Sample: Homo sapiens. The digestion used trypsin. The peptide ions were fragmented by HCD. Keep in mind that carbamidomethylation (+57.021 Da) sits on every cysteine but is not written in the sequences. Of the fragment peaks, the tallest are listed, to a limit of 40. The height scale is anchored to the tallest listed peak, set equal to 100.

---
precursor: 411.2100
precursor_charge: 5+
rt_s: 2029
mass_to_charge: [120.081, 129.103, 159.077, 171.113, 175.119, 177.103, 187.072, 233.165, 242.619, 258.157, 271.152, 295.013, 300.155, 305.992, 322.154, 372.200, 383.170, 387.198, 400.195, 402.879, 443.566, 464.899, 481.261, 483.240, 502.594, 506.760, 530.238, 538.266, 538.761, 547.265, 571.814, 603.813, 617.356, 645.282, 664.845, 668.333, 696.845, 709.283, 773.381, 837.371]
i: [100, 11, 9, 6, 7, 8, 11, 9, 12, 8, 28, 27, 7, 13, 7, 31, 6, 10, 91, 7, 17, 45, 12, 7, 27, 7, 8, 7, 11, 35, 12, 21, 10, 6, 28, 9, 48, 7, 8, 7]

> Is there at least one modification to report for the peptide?
Yes, namely oxidation on M15.

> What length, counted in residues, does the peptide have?
Residues: 16.

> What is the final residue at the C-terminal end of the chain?
Residue: arginine (R).

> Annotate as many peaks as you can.
120.081 F immonium, 159.077 int. GE-CO, 171.113 int. LG, 175.119 y1, 187.072 int. GE, 258.157 y2-CH4SO, 271.152 b2, 300.155 int. LGE, 322.154 y2, 372.200 a3, 383.170 b3-NH3, 387.198 y3-CH4SO, 400.195 b3, 402.879 y9^3+, 464.899 y11^3+, 483.240 y7^2+, 502.594 y12^3+, 530.238 b4-NH3, 538.266 y8-H2O^2+, 538.761 y8-NH3^2+, 547.265 b4, 571.814 y9-CH4SO^2+, 603.813 y9^2+, 645.282 y5-CH4SO, 664.845 y11-CH4SO^2+, 668.333 y10^2+, 696.845 y11^2+, 709.283 y5, 773.381 y6-CH4SO, 837.371 y6

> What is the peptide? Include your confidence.
RNEFLGELQKKEEEM(+15.99)R 99%

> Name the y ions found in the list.
y1, y2, y5, y6, y7, y9, y10, y11 and y12.

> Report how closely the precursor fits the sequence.
By calculation the m/z is 411.2094, which means an error of +1.5 ppm.

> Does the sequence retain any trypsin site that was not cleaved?
3 in total, after R1, K10 and K11.

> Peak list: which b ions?
b2, b3 and b4.